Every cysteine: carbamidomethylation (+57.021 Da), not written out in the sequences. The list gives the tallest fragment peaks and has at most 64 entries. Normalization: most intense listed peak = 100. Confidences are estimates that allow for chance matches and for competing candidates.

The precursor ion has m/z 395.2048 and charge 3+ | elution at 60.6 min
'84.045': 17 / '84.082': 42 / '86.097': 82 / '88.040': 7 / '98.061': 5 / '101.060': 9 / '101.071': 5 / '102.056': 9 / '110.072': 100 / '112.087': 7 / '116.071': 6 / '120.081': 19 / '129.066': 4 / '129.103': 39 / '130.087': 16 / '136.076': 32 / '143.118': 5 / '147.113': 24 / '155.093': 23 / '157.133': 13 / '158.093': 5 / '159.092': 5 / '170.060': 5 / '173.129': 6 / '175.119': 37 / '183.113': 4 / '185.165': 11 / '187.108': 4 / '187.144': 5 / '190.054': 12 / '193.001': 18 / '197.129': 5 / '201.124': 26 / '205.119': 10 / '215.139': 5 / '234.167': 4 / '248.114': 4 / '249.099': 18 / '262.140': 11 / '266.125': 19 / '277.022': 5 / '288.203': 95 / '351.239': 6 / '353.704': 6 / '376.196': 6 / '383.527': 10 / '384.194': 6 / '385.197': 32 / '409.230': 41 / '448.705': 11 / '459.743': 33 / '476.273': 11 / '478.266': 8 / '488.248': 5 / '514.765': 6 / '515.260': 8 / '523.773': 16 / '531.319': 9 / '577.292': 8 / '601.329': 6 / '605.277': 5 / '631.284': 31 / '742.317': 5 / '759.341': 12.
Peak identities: 175.12 = y1 +R | 288.20 = y2 +I | 353.70 = y5^2+ +RFD | 459.74 = y7^2+ +PD | 523.77 = y8^2+ +Q | 266.13 = b2 +HQ | 448.71 = b7^2+ | 158.09 = y1-NH3 | 514.77 = y8-H2O^2+ | 515.26 = y8-NH3^2+ | 248.11 = b2-H2O | 249.10 = b2-NH3 | 631.28 = PDRFD internal | 84.05 = imm Q-NH3 | 86.10 = imm L/I | 88.04 = imm D | 101.07 = imm Q | 110.07 = imm H | 112.09 = imm R-NH3 | 120.08 = imm F
Plausible peptides:
1) HQPDRFDIR [high]
Modifications: none; Formula: C51H78N18O15; Backbone bonds with an ion: 5 of 8; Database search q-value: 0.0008; Residues whose order the peaks leave open: P3-D4, R5-D7

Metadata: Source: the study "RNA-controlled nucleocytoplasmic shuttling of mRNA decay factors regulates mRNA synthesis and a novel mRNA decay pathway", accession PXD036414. The sample derives from Saccharomyces cerevisiae. Conditions of this sample: treatment: anti-FLAG pull-down (bait Xrn1-FLAG); extract: SDS-PAGE in-gel tryptic digest. The digesting enzyme was trypsin. The peptide ions were fragmented by HCD; the mass spectrometer was Q Exactive.